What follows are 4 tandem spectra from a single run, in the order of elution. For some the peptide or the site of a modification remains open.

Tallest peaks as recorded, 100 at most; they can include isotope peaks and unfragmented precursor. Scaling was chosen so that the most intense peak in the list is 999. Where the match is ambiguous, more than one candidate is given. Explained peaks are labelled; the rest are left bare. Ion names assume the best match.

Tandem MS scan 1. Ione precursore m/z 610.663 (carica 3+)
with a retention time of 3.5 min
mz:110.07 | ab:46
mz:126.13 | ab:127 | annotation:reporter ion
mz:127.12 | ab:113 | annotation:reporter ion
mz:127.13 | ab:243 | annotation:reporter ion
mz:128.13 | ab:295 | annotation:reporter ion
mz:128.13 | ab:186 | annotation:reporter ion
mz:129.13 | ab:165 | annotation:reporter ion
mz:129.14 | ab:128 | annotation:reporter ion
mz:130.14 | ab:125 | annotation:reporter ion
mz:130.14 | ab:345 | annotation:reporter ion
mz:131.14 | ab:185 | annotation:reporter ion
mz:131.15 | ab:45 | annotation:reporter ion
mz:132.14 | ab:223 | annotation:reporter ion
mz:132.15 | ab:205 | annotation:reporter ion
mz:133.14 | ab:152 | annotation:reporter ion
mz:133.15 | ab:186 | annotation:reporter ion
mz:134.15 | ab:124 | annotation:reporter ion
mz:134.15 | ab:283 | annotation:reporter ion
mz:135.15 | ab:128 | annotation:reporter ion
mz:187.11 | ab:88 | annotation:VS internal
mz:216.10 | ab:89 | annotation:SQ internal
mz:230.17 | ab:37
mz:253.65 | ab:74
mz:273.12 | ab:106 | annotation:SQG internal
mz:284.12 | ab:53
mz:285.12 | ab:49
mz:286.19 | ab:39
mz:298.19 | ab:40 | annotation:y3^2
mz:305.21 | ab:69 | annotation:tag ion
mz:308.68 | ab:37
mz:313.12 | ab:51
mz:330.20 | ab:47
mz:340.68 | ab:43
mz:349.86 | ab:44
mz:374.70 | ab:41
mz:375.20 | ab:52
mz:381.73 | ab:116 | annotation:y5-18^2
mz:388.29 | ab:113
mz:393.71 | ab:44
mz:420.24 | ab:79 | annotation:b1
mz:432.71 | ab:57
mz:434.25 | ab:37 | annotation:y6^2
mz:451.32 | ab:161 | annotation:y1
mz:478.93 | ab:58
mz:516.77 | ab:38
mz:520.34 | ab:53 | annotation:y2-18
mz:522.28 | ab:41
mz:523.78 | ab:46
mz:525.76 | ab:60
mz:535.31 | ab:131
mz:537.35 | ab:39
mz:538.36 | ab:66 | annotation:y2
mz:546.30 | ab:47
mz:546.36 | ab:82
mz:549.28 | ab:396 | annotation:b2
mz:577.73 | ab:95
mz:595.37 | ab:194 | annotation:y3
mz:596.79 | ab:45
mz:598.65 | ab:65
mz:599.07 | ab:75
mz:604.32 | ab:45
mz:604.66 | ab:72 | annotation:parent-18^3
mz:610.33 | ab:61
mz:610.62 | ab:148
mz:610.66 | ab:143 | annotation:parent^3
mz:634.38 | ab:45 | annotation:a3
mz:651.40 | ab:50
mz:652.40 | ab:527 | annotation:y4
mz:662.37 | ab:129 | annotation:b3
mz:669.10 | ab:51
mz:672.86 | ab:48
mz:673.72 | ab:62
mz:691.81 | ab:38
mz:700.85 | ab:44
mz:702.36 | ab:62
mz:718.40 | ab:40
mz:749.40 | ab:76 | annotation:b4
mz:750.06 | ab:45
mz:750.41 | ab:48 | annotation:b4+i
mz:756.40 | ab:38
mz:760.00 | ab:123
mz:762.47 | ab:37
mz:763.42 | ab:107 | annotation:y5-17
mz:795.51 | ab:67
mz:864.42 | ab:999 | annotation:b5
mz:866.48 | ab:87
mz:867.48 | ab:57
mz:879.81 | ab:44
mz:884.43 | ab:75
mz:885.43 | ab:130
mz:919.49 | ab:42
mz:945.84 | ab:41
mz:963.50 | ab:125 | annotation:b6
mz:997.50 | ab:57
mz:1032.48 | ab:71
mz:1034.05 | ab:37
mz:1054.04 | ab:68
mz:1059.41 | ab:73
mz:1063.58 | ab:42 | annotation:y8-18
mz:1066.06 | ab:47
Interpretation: [TMTpro]-DELSDVSQGGSK[TMTpro]
Posterior probability: 0.99
Lower-ranked matches: n/a
Mods: a TMTpro tag on the N-terminus and a TMTpro tag on K12 | Molecular formula: C64[13C]14H130N16[15N]4O29 | Bond coverage: 10 of 11 | Protein match: C-Jun-amino-terminal kinase-interacting protein 4 (SPAG9, O60271) | Protein positions: 262-273 | Protein's organism: Homo sapiens

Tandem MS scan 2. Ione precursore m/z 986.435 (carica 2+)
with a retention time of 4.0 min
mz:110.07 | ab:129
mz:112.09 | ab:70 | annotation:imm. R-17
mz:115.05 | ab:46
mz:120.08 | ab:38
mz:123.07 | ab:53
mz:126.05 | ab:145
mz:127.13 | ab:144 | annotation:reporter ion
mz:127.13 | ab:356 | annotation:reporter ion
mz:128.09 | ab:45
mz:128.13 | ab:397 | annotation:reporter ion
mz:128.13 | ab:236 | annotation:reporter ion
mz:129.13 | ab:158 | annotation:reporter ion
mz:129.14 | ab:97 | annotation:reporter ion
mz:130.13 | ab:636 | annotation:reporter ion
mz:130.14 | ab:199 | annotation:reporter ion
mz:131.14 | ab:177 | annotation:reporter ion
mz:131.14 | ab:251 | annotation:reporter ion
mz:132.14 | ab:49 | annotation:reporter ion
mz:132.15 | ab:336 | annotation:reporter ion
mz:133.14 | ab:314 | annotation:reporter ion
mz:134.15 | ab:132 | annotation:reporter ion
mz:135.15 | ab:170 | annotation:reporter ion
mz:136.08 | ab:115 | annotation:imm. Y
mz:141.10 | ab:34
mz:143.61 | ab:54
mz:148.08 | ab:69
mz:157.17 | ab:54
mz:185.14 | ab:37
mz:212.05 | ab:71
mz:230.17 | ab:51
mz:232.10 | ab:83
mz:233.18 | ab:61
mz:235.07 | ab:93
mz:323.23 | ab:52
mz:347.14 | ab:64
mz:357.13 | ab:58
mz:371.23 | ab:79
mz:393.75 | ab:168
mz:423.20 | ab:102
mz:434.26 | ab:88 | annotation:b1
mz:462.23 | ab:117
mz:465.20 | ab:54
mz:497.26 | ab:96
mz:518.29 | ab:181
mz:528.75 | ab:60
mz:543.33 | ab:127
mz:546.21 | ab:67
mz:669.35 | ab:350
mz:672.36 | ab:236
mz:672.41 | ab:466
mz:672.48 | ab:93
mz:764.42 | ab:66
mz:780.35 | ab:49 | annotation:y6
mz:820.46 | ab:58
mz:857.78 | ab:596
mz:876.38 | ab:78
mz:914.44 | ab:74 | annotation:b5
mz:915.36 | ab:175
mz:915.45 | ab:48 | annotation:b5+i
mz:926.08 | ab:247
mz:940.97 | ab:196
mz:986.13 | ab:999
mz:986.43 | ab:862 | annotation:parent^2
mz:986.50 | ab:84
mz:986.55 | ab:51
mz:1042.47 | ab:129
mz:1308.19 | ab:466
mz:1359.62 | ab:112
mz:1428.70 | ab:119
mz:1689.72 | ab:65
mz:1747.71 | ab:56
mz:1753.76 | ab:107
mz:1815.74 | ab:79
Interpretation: [TMTpro]-ETSYEM[Oxidation]MMQC[Carbamidomethyl]VSR
Posterior probability: 0.45
Lower-ranked matches: [TMTpro]-ETSYEMM[Oxidation]MQC[Carbamidomethyl]VSR, 0.40
Protein match: Mitochondrial carrier homolog 1 (MTCH1, Q9NZJ7) | Protein positions: 197-209 | Protein's organism: Homo sapiens

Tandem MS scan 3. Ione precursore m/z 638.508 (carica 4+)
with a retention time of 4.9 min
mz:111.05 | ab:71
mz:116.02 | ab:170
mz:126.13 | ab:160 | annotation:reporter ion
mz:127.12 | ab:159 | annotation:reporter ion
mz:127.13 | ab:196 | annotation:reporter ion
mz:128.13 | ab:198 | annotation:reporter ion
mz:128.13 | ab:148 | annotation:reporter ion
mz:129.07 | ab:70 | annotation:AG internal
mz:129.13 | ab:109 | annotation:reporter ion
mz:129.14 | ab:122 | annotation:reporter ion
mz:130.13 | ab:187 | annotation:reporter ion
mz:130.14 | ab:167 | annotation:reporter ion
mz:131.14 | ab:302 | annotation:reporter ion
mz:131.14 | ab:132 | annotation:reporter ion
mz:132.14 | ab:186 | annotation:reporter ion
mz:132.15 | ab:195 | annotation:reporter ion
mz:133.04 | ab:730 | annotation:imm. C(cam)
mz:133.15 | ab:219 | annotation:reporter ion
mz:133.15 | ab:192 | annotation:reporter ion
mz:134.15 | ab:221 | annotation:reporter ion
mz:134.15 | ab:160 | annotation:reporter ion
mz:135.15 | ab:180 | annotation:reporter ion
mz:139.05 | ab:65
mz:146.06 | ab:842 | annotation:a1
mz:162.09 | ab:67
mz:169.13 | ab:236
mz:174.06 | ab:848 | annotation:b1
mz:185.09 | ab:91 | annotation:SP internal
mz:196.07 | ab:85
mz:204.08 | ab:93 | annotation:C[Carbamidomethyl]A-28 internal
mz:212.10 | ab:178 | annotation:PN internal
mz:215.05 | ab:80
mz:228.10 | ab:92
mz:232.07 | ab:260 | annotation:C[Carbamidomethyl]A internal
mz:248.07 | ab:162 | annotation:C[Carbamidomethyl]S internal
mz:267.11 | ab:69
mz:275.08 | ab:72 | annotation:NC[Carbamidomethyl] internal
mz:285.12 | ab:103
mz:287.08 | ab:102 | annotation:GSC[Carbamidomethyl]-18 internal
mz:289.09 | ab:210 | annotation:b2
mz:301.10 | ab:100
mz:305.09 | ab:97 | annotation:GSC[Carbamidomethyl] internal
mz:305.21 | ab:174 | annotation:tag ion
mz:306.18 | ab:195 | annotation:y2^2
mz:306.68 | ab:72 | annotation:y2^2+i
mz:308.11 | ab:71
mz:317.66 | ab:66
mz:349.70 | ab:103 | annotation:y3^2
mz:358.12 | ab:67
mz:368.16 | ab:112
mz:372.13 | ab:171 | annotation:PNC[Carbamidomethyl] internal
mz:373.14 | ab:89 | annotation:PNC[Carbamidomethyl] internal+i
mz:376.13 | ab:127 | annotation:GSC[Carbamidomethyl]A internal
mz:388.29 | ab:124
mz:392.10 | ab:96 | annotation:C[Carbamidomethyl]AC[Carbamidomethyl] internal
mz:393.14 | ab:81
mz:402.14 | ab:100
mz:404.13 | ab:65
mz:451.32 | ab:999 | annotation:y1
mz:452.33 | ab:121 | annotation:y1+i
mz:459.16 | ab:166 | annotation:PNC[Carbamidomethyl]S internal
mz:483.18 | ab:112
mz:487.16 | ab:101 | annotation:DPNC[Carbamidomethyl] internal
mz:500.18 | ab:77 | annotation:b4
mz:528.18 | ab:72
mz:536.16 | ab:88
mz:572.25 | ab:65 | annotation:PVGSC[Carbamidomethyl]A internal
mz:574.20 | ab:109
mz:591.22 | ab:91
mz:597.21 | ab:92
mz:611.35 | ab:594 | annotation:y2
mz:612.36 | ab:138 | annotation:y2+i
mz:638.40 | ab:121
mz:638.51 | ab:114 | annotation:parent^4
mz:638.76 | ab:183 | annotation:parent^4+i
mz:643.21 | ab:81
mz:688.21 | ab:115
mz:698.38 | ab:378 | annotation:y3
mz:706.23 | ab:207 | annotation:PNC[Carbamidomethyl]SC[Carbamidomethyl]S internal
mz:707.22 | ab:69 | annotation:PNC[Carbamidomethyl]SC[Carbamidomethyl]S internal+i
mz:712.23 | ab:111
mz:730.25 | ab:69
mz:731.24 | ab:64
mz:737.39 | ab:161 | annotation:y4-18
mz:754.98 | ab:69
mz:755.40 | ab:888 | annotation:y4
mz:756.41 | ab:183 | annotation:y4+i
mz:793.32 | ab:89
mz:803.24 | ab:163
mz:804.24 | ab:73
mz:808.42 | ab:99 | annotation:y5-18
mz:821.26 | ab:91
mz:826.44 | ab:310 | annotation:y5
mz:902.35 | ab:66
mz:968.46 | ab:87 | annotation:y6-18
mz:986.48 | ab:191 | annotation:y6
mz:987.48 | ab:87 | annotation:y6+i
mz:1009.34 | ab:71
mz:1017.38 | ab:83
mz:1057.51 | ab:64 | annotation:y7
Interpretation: [Acetyl]-MDPNC[Carbamidomethyl]SC[Carbamidomethyl]SPVGSC[Carbamidomethyl]AC[Carbamidomethyl]AGSC[Carbamidomethyl]K[TMTpro]
Posterior probability: 0.99
Lower-ranked matches: n/a
Mods: acetylation on the N-terminus, carbamidomethylation on C5, carbamidomethylation on C7, carbamidomethylation on C13, carbamidomethylation on C15, carbamidomethylation on C19 and a TMTpro tag on K20 | Molecular formula: C91[13C]7H160N28[15N]2O37S6 | Bond coverage: 10 of 19 | Protein match: Metallothionein-1X (MT1X, P80297) | Protein positions: 1-20 | Protein's organism: Homo sapiens

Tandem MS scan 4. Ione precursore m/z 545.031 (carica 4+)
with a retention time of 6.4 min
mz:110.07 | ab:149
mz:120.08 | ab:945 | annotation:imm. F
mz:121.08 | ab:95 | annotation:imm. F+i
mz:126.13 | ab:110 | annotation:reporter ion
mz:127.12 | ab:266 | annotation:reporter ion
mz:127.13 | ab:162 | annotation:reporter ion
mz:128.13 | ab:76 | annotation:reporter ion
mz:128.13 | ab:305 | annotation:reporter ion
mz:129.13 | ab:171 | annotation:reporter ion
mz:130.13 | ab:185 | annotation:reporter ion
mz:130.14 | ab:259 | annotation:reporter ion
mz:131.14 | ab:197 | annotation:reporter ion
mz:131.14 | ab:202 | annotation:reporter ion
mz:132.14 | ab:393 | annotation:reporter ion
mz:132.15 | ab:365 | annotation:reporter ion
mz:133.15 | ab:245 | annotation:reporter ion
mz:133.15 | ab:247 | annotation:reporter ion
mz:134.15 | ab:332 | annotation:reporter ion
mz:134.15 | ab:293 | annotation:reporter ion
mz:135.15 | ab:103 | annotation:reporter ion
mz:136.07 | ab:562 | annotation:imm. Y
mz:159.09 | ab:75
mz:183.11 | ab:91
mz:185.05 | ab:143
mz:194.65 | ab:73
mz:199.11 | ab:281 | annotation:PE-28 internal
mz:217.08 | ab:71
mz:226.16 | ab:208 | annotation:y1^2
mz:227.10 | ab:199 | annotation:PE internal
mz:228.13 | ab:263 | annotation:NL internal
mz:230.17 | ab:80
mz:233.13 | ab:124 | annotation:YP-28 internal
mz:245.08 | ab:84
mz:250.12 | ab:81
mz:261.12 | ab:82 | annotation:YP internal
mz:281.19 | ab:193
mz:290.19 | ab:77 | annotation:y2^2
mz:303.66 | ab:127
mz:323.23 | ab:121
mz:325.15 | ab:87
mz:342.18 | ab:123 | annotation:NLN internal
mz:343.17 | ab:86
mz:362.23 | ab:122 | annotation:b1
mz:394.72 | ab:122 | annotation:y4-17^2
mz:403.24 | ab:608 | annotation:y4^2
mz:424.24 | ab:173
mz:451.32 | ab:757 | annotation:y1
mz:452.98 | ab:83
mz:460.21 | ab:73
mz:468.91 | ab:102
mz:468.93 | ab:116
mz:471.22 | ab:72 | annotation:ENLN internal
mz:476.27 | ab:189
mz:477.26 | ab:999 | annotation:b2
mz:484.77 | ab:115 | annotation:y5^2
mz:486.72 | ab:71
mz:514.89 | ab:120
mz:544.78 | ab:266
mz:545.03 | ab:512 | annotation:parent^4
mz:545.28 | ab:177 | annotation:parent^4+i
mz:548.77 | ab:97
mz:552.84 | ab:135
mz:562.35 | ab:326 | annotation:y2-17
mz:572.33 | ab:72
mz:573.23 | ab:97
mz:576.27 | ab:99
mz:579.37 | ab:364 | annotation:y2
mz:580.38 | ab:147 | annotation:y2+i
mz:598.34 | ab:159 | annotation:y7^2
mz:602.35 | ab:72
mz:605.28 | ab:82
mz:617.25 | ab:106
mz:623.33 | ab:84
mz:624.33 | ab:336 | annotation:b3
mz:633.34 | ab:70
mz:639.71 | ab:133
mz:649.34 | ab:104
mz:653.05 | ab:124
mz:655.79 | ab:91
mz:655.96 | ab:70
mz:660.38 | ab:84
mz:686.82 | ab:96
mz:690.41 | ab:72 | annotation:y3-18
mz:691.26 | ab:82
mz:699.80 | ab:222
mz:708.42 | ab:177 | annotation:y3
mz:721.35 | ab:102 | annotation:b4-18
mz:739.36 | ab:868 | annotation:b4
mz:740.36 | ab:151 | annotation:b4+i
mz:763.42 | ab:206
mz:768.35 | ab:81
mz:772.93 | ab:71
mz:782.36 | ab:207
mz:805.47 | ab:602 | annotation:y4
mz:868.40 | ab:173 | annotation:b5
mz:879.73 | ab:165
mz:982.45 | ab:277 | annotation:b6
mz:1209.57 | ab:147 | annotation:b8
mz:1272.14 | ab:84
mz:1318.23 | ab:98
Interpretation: [TMTpro]-GDFDENLNYPEQK[TMTpro]
Posterior probability: 0.99
Lower-ranked matches: n/a
Mods: a TMTpro tag on the N-terminus and a TMTpro tag on K13 | Molecular formula: C84[13C]14H147N19[15N]4O32 | Bond coverage: 11 of 12 | Protein match: Vacuolar protein sorting-associated protein 29 (VPS29, Q9UBQ0) | Protein positions: 61-73 | Protein's organism: Homo sapiens

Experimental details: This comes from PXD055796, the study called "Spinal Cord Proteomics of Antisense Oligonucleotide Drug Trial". Source organism: Homo sapiens. Experimental condition: run type: fraction series; material: spinal cord tissue; extract: high-pH reversed-phase peptide fraction; fraction: 49. Proteolysis was carried out with trypsin. Spectra from Orbitrap Astral, fragmentation method HCD.